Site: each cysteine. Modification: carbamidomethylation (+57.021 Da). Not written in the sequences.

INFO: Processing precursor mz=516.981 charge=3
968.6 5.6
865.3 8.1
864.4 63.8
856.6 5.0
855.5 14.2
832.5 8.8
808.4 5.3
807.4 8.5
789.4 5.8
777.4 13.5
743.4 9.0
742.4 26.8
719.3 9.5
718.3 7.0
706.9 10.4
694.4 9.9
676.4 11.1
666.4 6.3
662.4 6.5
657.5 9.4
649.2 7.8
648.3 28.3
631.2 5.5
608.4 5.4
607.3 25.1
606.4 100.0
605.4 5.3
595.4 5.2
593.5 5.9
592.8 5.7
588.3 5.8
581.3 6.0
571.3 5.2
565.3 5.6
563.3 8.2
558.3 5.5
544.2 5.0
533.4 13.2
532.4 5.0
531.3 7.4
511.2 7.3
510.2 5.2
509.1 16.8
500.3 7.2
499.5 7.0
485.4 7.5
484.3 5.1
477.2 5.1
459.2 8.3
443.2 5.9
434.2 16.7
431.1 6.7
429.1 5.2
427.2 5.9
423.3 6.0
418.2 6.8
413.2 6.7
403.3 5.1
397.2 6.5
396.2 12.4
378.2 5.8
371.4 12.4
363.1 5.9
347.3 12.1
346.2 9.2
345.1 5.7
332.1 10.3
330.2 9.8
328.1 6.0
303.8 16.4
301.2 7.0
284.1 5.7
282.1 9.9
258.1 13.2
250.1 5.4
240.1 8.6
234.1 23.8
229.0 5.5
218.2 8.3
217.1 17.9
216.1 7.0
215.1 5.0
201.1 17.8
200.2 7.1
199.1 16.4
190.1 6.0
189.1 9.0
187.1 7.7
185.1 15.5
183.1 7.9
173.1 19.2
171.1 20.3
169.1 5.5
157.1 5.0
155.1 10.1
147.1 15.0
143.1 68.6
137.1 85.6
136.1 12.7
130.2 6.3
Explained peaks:
m/z 185.1: y1
m/z 282.1: y2
m/z 396.2: y3
m/z 606.4: y5
m/z 303.8: y5++
m/z 742.4: y6
m/z 855.5: y7
m/z 968.6: y8
m/z 592.8: y10++
m/z 657.5: y11++
m/z 706.9: y12++
m/z 581.3: b5
m/z 694.4: b6
m/z 807.4: b7
m/z 378.2: y3-H2O
m/z 588.3: y5-H2O
m/z 434.2: b4-H2O
m/z 563.3: b5-H2O
m/z 676.4: b6-H2O
m/z 789.4: b7-H2O
m/z 607.3: y5 iso1
m/z 743.4: y6 iso1
m/z 808.4: b7 iso1
m/z 856.6: y7 iso1
Candidate peptides: {"K[Label:13C(6)15N(2)]VESELIK[Label:13C(6)15N(2)]PINPR[Label:13C(6)15N(4)]": 0.99}
PTMs: a heavy SILAC label on K1, a heavy SILAC label on K8 and a heavy SILAC label on R13
Elemental formula: C50[13C]18H119N11[15N]8O20
Explained intensity: 29%
Neutral mass: 1547.921 Da
Order not fixed by the main ion series: S4-E5, P9-I10

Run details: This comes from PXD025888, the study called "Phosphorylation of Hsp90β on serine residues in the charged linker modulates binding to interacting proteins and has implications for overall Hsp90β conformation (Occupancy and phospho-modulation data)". The sample under study is from Homo sapiens. Mass spectrometer used: Orbitrap Fusion. MS2 resolution: low (0.5 m/z tolerance).